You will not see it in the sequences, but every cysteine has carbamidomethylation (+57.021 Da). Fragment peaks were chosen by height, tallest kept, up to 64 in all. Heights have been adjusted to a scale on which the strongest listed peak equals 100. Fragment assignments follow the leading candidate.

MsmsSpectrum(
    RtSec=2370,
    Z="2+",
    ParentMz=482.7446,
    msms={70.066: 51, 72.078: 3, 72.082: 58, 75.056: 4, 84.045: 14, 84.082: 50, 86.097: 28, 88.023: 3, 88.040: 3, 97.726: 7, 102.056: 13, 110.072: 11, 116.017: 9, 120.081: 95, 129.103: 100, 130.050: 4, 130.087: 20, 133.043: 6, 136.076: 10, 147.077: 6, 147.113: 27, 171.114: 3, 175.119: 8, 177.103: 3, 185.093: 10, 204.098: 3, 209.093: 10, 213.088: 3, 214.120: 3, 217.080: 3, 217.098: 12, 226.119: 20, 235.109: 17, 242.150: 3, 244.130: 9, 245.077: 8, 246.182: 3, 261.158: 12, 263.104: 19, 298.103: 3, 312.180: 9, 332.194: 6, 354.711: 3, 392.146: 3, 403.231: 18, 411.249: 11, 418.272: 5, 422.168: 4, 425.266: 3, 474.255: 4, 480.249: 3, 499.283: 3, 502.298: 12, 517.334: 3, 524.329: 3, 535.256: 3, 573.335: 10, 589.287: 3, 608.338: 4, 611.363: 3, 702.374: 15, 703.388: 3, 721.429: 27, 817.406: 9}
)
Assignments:
| m/z | ion |
|---|---|
| 147.113 | y1 +K |
| 261.158 | y2 +N |
| 332.194 | y3 +A |
| 403.231 | y4 +A |
| 502.298 | y5 +V |
| 573.335 | y6 +A |
| 702.374 | y7 +E |
| 817.406 | y8 +D |
| 263.104 | b2 +FD |
| 392.146 | b3 +E |
| 129.103 | y1-H2O |
| 130.087 | y1-NH3 |
| 244.130 | y2-NH3 |
| 235.109 | a2 |
| 242.150 | internal AVA |
| 72.082 | imm. V |
| 84.045 | imm. E-H2O |
| 84.082 | imm. K-NH3 |
| 88.040 | imm. D |
| 102.056 | imm. E |
| 120.081 | imm. F |
Candidate peptides:
* FDEAVAANK (high, 99%)
Modified residues: none; Precursor error: +8.8 ppm; Protein: Protein disulfide-isomerase (NEMVEDRAFT_v1g118540, A7SHH5); Protein positions: 34-42; Neutral mass: 963.475 Da; Termini: one end was not made by the enzyme; Order taken from the database: none

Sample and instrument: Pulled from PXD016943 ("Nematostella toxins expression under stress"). The analysed material came from Nematostella vectensis. Recorded for this sample: material: whole polyps (3 females pooled); strain: North Carolina population; treatment: control (20 °C, normal conditions). The protease used was trypsin. Mass spectrometer: Q Exactive. Fragmentation method: HCD.